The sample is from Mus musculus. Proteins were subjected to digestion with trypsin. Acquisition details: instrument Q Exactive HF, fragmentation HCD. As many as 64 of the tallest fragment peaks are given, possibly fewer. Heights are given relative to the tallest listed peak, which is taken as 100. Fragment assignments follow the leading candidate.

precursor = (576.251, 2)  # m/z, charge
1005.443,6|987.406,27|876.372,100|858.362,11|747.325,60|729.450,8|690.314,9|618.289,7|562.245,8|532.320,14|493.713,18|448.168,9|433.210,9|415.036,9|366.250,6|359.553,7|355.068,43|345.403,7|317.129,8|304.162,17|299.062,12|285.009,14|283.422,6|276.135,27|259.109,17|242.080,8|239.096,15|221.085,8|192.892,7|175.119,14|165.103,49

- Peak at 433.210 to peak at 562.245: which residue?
  It works out to 129.035, which fits glutamate (E) (residue mass 129.043).

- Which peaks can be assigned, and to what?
  - 175.119: y(1) +R
- 304.162: y(2) +E
- 433.210: y(3) +E
- 562.245: y(4) +E
- 690.314: y(5) +Q
- 747.325: y(6) +G
- 876.372: y(7) +E
- 276.135: b(2) +FQ
- 858.362: y(7)-H2O
- 987.406: y(8)-NH3
- 493.713: y(8)-H2O^2+
- 259.109: b(2)-NH3

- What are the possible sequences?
  FQEGQEEER, 0.99